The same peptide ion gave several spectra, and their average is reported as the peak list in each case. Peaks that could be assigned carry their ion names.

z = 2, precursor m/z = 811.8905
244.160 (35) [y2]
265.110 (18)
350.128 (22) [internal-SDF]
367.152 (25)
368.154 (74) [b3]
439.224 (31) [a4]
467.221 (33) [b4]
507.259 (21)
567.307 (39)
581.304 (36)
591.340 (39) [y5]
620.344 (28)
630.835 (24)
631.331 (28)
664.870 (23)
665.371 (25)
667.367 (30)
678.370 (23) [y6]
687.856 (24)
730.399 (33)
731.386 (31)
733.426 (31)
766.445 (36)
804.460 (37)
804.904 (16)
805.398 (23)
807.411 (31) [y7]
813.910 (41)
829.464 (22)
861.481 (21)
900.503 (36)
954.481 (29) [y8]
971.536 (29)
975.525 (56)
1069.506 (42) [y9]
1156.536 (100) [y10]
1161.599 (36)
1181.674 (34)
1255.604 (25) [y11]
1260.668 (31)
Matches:
- YGFVSDFESFSIPK (confidence 0.99)
PTMs: none; Formula: C78H107N15O23; Theoretical neutral mass: 1621.7664 Da; Intensity explained: 37%; Backbone bonds with an ion: 8 of 13; Stretches of unproven order: Y1-F3, F10-I12, P13-K14

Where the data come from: The specimen is from Zea mays. Note that fragmentation was by CID.